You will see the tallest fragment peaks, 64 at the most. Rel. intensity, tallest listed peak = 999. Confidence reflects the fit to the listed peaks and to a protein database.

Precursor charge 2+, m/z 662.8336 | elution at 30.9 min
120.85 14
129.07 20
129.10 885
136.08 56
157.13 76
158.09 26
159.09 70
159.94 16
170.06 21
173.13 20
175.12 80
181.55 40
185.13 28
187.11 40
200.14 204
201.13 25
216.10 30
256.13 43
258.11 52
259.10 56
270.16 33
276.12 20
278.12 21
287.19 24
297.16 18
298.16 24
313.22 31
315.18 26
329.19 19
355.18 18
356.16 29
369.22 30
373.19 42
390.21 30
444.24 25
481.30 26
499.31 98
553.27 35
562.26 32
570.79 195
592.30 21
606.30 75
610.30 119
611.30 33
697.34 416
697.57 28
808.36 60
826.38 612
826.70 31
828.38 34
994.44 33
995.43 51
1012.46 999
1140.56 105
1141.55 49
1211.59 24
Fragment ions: y1 +R = 175.12 | y3 +NT = 390.21 | y4 +Y = 553.27 | y5 +G = 610.30 | y6 +S = 697.34 | y7 +E = 826.38 | y8 +W = 1012.46 | y9 +K = 1140.56 | y9^2 = 570.79 | y10 +A = 1211.59 | y10^2 = 606.30 | b2 +LA = 185.13 | b3 +K = 313.22 | b4 +W = 499.31 | y1-NH3 = 158.09 | y3-NH3 = 373.19 | y7-H2O = 808.36 | y8-H2O = 994.44 | y8-NH3 = 995.43 | y9-NH3^2 = 562.26 | b4-H2O = 481.30 | a2 = 157.13 | int AK = 200.14 | int NT = 216.10 | int YN = 278.12 | Y immonium = 136.08 | W immonium = 159.09
Proposed peptides:
1. LAKWESGYNTR (prob. 0.99)
Chemical formula: C59H89N17O18
Calculated mass: 1323.6571 Da
Measured neutral mass: 1323.653 Da
Order not fixed by the main ion series: N9-T10

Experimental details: Sampled organism(s): Homo sapiens. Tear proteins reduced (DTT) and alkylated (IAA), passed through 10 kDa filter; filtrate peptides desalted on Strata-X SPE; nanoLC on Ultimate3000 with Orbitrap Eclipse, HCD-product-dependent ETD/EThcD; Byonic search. There was no protease digestion in this experiment. Tandem mass spectra were obtained on Orbitrap Eclipse by means of HCD fragmentation.